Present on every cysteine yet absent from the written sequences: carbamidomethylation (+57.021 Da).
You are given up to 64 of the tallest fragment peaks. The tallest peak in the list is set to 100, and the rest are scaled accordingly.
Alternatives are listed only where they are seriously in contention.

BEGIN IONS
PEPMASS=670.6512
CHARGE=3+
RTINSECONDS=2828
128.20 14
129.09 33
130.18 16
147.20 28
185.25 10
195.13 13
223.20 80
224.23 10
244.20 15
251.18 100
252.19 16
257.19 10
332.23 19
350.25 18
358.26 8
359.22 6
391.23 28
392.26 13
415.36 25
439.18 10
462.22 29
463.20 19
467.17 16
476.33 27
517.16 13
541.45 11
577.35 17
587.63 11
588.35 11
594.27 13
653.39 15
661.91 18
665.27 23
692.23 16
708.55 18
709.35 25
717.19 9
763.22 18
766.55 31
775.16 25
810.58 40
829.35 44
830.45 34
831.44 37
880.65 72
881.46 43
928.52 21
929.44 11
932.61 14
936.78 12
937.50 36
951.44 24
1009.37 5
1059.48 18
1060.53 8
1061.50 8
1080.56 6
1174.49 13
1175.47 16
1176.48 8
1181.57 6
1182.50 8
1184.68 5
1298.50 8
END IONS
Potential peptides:
1. HLVEN(+0.98)NKDMVHDDAPFK (0.70)
2. HLVENN(+0.98)KDMVHDDAPFK (0.25)
The fragments leave the site open.
Labelled peaks under the best match: y1-H2O at 129.09 | y1 at 147.20 | a2 at 223.20 | b2 at 251.18 | b3-H2O at 332.23 | b3 at 350.25 | y3 at 391.23 | y7^2+ at 415.36 | y4 at 462.22 | b8^2+ at 476.33 | b13^3+ at 517.16 | y5 at 577.35 | y10^2+ or y15^3+ at 587.63 | b5 at 594.27 | y6 at 692.23 | b12^2+ at 717.19 | y13^2+ at 766.55 | b13^2+ at 775.16 | b14^2+ at 810.58 | y7 at 829.35 | y15^2+ at 880.65 | y8 at 928.52 | y8 M+1 at 929.44 | b16^2+ at 932.61 | b8 at 951.44 | y9 at 1059.48 | y9 M+1 at 1060.53 | y10 at 1174.49 | b10 at 1181.57

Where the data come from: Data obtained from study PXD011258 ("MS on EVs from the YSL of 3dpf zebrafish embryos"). Biological source: Danio rerio. The sample: material: extracellular vesicles. Peptides were produced with trypsin as the protease. Tandem mass spectra were obtained on LTQ Orbitrap by means of HCD fragmentation. The fragment scans are low resolution (about ±0.5 m/z).